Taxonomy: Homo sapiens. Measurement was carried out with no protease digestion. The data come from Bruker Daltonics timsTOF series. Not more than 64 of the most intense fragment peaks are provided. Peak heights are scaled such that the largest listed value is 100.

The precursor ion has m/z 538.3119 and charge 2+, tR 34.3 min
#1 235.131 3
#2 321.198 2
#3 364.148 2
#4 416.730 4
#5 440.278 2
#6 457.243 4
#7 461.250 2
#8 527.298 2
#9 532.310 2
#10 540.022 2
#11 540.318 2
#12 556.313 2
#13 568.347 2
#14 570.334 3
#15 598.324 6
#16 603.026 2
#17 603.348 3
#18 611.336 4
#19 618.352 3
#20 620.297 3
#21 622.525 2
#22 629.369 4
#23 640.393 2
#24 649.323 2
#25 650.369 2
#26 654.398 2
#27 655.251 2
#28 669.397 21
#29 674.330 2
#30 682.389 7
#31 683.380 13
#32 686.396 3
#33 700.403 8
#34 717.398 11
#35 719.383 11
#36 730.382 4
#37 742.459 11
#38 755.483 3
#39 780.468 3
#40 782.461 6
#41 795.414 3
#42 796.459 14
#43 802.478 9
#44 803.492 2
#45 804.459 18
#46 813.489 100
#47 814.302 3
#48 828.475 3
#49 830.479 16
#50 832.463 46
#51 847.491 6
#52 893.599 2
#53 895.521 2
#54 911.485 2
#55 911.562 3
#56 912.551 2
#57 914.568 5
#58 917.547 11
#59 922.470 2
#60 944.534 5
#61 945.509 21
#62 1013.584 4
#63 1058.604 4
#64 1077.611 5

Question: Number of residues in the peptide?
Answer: Number of residues: 9.

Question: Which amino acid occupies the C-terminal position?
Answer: Leucine or isoleucine (L/I).

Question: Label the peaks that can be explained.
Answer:
  603.348 b5
  629.369 y5
  717.398 b6
  742.459 y6
  796.459 y7-NH3
  802.478 a7
  803.492 a7 iso1
  813.489 y7
  830.479 b7
  895.521 y8-NH3
  912.551 y8
  944.534 b8

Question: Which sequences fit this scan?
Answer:
1. YVALRNINL | 0.90
2. YVLARGGLQV | 0.05
More than one peptide fits the precursor and some of the fragments.

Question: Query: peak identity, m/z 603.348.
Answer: At m/z 603.348 the ion is b5, which denotes the first 5 residues (YVALR), charge 1+.

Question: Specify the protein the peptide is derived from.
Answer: AP-1 complex subunit beta-1 (AP1B1, Q10567), residues 300 to 308 (shared; other genes: 1).